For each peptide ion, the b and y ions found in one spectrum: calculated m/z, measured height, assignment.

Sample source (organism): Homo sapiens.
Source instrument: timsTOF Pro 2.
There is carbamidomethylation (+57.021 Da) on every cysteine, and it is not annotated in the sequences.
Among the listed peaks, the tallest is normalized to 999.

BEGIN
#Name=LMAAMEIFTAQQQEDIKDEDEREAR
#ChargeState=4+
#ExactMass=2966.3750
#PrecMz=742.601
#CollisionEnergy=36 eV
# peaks
(245.132; 999) b2;(316.169; 704) b3
(330.675; 679) y5(2+);(387.206; 283) b4
(630.813; 471) y10(2+);(647.289; 69) b6
(660.342; 126) y5;(688.326; 597) y11(2+)
(752.847; 635) y12(2+);(816.877; 635) y13(2+)
(880.906; 484) y14(2+);(904.412; 276) y7
(944.935; 502) y15(2+);(980.454; 358) y16(2+)
(1019.439; 390) y8;(1030.978; 659) y17(2+)
(1032.492; 478) b18(2+);(1104.512; 427) y18(2+)
(1161.054; 283) y19(2+);(1225.575; 452) y20(2+)
END

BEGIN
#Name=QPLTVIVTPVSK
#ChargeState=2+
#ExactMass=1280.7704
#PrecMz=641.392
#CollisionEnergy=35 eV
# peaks
(333.213; 597) y3;(339.203; 999) b3
(430.266; 373) y4;(440.250; 246) b4
(531.314; 432) y5;(539.319; 343) b5
(630.382; 149) y6;(652.403; 418) b6
(743.466; 693) y7;(751.471; 320) b7
(842.535; 157) y8;(852.519; 365) b8
(943.582; 388) y9;(1135.672; 343) b11
(1153.719; 149) y11
END

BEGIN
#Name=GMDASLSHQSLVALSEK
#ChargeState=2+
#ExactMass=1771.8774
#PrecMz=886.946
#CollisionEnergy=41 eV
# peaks
(304.096; 999) b3;(363.187; 487) y3
(476.271; 446) y4;(547.309; 570) y5
(662.281; 545) b7;(1111.611; 487) y10
(1127.515; 405) b11;(1198.643; 264) y11
(1410.705; 627) b14
END

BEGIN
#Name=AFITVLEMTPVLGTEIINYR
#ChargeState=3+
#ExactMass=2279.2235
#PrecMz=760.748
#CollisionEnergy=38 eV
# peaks
(219.113; 899) b2;(433.245; 466) b4
(452.225; 466) y3;(532.313; 999) b5
(565.309; 566) y4;(637.859; 621) y11(2+)
(678.393; 644) y5;(688.383; 666) y12(2+)
(807.436; 588) y6;(908.484; 766) y7
(965.505; 677) y8;(1006.528; 377) b9
(1078.589; 122) y9;(1274.710; 433) y11
(1375.758; 444) y12
END

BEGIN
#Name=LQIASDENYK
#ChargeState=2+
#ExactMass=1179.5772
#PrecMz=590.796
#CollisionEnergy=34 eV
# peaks
(242.150; 521) b2;(310.176; 467) y2
(424.219; 307) y3;(553.262; 505) y4
(668.289; 285) y5;(755.321; 456) y6
(826.358; 538) y7;(939.442; 999) y8
(1067.500; 324) y9
END

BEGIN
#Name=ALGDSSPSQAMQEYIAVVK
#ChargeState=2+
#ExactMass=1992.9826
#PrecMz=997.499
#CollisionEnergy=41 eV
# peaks
(246.181; 651) y2;(416.287; 999) y4
(531.241; 518) b6;(628.294; 508) b7
(692.434; 80) y6;(1045.462; 722) b11
(1080.576; 401) y9;(1151.613; 428) y10
(1173.521; 80) b12;(1279.672; 455) y11
(1463.756; 428) y13;(1465.626; 312) b14
END

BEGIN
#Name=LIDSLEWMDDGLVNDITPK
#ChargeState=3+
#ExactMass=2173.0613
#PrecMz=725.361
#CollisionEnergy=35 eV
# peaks
(542.318; 523) b5;(671.361; 559) b6
(687.367; 523) y6;(786.436; 761) y7
(857.440; 119) b7;(988.481; 476) b8
(1071.568; 999) y10;(1186.595; 250) y11
(1275.556; 119) b11
END

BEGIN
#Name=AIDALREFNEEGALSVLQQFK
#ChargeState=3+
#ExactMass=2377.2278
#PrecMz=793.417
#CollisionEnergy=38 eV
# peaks
(294.181; 601) y2;(300.155; 999) b3
(371.193; 451) b4;(422.240; 440) y3
(481.787; 838) y8(2+);(484.277; 419) b5
(550.298; 505) y4;(580.291; 967) b10(2+)
(663.382; 226) y5;(708.841; 569) b13(2+)
(762.451; 569) y6;(849.483; 698) y7
(916.489; 269) b8;(962.567; 462) y8
(1030.532; 902) b9;(1033.604; 687) y9
(1040.047; 580) y18(2+);(1090.625; 795) y10
(1097.561; 451) y19(2+);(1159.574; 226) b10
(1219.668; 601) y11;(1288.617; 408) b11
(1345.638; 193) b12
END

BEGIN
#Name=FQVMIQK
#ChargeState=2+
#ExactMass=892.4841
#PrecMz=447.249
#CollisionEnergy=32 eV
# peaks
(276.134; 999) b2;(375.203; 545) b3
(388.255; 848) y3;(519.296; 696) y4
(618.364; 878) y5
END

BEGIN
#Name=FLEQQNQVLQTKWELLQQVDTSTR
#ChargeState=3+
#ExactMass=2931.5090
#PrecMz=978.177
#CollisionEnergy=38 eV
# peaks
(261.160; 653) b2;(363.199; 58) y3
(390.202; 999) b3;(464.246; 493) y4
(467.733; 608) y8(2+);(518.261; 256) b4
(524.275; 596) y9(2+);(579.273; 563) y5
(645.338; 314) y11(2+);(646.320; 58) b5
(678.342; 346) y6;(760.362; 468) b6
(802.426; 397) y13(2+);(806.400; 211) y7
(852.949; 916) y14(2+);(888.421; 211) b7
(916.979; 77) y15(2+);(934.459; 160) y8
(943.494; 679) b15(2+);(973.521; 506) y16(2+)
(987.489; 275) b8;(1000.036; 557) b16(2+)
(1023.055; 327) y17(2+);(1047.543; 269) y9
(1064.065; 397) b17(2+);(1087.084; 269) y18(2+)
(1100.573; 378) b9;(1128.095; 468) b18(2+)
(1144.106; 903) y19(2+);(1160.627; 397) y10
(1177.629; 371) b19(2+);(1208.135; 371) y20(2+)
(1228.632; 359) b10;(1272.164; 64) y21(2+)
(1329.680; 128) b11;(1336.686; 474) y22(2+)
(1475.749; 135) y12
END

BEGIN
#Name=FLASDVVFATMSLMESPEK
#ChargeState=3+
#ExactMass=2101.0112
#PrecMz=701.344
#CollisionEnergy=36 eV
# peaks
(261.160; 999) b2;(276.155; 472) y2
(332.197; 684) b3;(373.208; 999) y3
(460.240; 509) y4;(534.256; 398) b5
(589.283; 500) y5;(633.324; 351) b6
(720.323; 361) y6;(732.393; 638) b7
(833.407; 638) y7;(879.461; 601) b8
(920.439; 462) y8;(921.437; 379) y17(2+)
(1051.480; 240) y9;(1051.546; 675) b10
(1152.527; 500) y10;(1223.565; 176) y11
END